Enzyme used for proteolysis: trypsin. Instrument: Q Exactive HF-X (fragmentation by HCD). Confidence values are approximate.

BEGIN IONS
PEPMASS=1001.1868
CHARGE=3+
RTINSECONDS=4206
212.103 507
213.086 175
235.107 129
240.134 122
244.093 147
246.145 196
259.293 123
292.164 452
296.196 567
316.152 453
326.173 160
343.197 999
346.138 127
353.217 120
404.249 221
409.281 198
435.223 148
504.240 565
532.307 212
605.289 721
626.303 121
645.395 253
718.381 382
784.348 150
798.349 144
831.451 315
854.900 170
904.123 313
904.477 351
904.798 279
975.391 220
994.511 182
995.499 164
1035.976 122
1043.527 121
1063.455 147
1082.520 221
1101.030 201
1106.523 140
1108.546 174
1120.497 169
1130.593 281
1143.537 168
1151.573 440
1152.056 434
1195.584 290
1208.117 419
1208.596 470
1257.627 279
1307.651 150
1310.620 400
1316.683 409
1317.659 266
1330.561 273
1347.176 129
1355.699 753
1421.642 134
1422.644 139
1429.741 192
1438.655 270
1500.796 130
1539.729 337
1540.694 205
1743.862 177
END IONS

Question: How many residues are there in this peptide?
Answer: 25 residues long.

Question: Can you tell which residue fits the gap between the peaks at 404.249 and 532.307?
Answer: The spacing of 128.058 matches glutamine (Q), whose residue mass is 128.059.

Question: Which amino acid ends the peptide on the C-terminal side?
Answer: K (lysine).

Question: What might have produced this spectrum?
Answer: YKPVVLTDDQVDQALWEEQVLQKEK (99%)

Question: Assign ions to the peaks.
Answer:
mz,ion
404.25,y3
532.31,y4
645.40,y5
1130.59,y9
1316.68,y10
1429.74,y11
1500.80,y12
1743.86,y14
1043.53,y17++
1101.03,y18++
1151.57,y19++
1208.12,y20++
1257.63,y21++
1355.70,y23++
292.16,b2
1347.18,y23-NH3++
995.50,parent-NH3+++
296.20,PVV internal
409.28,PVVL internal

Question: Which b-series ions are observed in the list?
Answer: b2.

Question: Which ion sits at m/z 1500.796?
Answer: mz=1500.796; ion=y12; description=the last 12 residues (ALWEEQVLQKEK), charge 1+